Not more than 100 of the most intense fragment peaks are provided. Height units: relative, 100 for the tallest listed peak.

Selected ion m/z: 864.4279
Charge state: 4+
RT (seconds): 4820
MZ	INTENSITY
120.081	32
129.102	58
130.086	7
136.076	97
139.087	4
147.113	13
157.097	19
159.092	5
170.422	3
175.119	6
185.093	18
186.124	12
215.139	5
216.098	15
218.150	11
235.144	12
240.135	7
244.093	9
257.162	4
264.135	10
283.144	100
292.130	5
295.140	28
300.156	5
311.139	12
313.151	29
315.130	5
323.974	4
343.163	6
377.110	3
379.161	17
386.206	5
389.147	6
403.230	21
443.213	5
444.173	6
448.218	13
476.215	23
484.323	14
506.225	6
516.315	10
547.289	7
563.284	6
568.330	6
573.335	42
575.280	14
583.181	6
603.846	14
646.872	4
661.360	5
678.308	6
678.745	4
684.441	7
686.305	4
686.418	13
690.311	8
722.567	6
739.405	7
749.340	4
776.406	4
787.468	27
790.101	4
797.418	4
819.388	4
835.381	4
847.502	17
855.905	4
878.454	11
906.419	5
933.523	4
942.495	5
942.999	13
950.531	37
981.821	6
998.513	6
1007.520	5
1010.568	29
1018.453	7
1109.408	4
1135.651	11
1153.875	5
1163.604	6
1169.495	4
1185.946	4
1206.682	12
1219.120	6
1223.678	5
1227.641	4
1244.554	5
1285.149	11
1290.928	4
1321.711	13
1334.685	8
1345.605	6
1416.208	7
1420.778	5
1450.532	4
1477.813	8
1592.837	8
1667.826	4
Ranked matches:
1) YFPSQYVDQAELEKYDGVDAGKYTIGLGQAK with an M+1 precursor	90%
Modified residues: none
Calculated mass: 3452.6776 Da
Cleavages seen: 22 of 30
Taxon: Homo sapiens
Explained peaks: 147.113 [y1]; 218.150 [y2]; 403.230 [y4]; 516.315 [y5]; 573.335 [y6]; 686.418 [y7]; 787.468 [y8]; 950.531 [y9]; 1135.651 [y11]; 568.330 [y11²⁺]; 1206.682 [y12]; 603.846 [y12²⁺]; 1321.711 [y13]; 661.360 [y13²⁺]; 1420.778 [y14]; 1477.813 [y15]; 739.405 [y15²⁺]; 1592.837 [y16]; 878.454 [y17²⁺]; 942.495 [y18²⁺]; 1163.604 [y22²⁺]; 1227.641 [y23²⁺]; 1285.149 [y24²⁺]; 1334.685 [y25²⁺]; 1416.208 [y26²⁺]; 311.139 [b2]; 835.381 [b22³⁺]; 129.102 [y1-H2O]; 130.086 [y1-NH3]; 386.206 [y4-NH3]; 998.513 [y19-NH3²⁺]; 1219.120 [y23-NH3²⁺]; 283.144 [a2]; 157.097 [GV internal]; 185.093 [PS internal]; 186.124 [GK internal]; 215.139 [TI internal]; 216.098 [SQ internal]; 244.093 [DQ internal]; 257.162 [AGK internal]; 264.135 [QY-CO internal]; 292.130 [QY internal]; 295.140 [PSQ-H2O internal]; 313.151 [PSQ internal]; 315.130 [DQA internal]; 343.163 [VDQ internal]; 379.161 [SQY internal]; 443.213 [AELE internal]; 444.173 [DQAE internal]; 476.215 [PSQY internal]; 506.225 [QYVD internal]; 575.280 [PSQYV internal]; 690.311 [PSQYVD internal]; 120.081 [F immonium]; 136.076 [Y immonium]; 942.999 [y18²⁺ 13C]

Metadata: Species sampled: Homo sapiens. Sample conditions: clinical group: histologically normal; time: fetal; material: liver; extract: basic reversed-phase peptide fractionation; method: basic reversed-phase fractionation, LTQ Orbitrap Elite; fraction: 22. Fragmented by HCD.